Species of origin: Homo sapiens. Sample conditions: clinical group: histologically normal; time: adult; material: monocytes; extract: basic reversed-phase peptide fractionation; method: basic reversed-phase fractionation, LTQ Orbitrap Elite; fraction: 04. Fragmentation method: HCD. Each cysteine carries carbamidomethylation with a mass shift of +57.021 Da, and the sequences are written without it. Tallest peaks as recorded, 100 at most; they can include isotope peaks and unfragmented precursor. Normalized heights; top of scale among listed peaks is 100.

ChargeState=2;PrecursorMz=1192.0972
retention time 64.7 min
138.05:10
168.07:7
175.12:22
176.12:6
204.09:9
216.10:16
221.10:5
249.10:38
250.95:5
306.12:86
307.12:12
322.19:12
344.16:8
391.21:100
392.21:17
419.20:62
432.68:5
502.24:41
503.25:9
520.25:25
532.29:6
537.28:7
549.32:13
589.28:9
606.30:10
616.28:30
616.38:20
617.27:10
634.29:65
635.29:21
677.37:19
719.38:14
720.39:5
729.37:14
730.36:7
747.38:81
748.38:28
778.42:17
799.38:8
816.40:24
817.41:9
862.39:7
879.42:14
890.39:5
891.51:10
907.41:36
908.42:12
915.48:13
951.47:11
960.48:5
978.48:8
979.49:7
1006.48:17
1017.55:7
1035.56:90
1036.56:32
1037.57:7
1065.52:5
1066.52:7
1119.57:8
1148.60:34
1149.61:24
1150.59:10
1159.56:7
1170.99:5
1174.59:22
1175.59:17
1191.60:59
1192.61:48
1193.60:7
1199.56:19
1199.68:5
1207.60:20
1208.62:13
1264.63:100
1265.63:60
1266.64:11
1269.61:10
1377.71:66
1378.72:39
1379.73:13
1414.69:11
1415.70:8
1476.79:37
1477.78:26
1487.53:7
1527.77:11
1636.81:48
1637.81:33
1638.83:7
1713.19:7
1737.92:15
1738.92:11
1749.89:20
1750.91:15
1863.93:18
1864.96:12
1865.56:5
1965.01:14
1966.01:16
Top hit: (pyro)-QHGITNLCVIGGDGSLTGANIFR
Confidence: very strong, 99%
Theoretical neutral mass: 2382.1750 Da
Share of listed intensity explained: 72%
Bond coverage: 18 of 22
Organism: Homo sapiens
Labelled peaks: {"1264.63": "y13", "391.21": "a4", "1035.56": "y10", "306.12": "b3", "747.38": "b7", "1377.71": "y14", "634.29": "b6", "419.20": "b4", "1265.63": "y13+i", "1636.81": "y16", "502.24": "b5-H2O", "1378.72": "y14+i", "249.10": "b2", "1476.79": "y15", "907.41": "b8", "1637.81": "y16+i", "1036.56": "y10+i", "616.28": "b6-H2O", "748.38": "b7+i", "1477.78": "y15+i", "520.25": "b5", "175.12": "y1", "635.29": "b6+i", "1207.60": "y12", "1749.89": "y17", "677.37": "y6", "1863.93": "y18", "1006.48": "b9", "392.21": "a4+i", "778.42": "y7", "216.10": "internal-TN", "879.42": "a8", "719.38": "a7", "729.37": "b7-H2O", "549.32": "y4", "322.19": "y2", "307.12": "b3+i", "908.42": "b8+i", "1266.64": "y13+2i", "617.27": "b6-NH3", "1150.59": "y11", "891.51": "y8", "606.30": "a6", "503.25": "b5-H2O+i", "344.16": "internal-TGAN", "1119.57": "b10", "978.48": "a9", "1017.55": "y10-H2O", "1159.56": "b11-NH3", "730.36": "b7-NH3", "532.29": "y4-NH3", "176.12": "y1+i", "890.39": "b8-NH3", "221.10": "a2", "720.39": "a7+i"}